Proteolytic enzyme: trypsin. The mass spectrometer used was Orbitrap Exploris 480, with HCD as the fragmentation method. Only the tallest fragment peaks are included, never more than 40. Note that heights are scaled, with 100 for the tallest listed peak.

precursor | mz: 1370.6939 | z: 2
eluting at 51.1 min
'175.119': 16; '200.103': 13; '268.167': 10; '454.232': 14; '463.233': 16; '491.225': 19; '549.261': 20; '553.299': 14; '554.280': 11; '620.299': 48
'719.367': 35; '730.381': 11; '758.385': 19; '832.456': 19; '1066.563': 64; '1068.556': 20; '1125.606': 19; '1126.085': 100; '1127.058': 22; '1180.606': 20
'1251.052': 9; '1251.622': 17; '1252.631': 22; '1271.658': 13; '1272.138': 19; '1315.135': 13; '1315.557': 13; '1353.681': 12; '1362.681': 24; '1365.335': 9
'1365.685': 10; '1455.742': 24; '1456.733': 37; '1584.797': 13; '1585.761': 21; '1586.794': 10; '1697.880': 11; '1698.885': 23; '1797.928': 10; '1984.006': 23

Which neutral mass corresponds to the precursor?
It is 2739.373 Da, since (m/z − 1.00728) × 2 gives that value.

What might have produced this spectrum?
AQSGFPAVGEVLEGFANPHLVAGWMR - almost certain

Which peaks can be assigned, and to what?
175.119 (y1); 200.103 (b2); 268.167 (int PAV); 454.232 (int PAVGE); 463.233 (a5); 491.225 (b5); 549.261 (y4); 553.299 (int PAVGEV); 620.299 (y5); 719.367 (y6); 758.385 (b8); 832.456 (y7); 1066.563 (y9); 1180.606 (y10); 1455.742 (y13)

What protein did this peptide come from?
Fructose-1,6-bisphosphate aldolase/phosphatase (fbp, Q6M0F4, Methanococcus maripaludis), residues 241 to 266.

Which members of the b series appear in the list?
b2, b5 and b8.

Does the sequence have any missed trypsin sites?
No, none.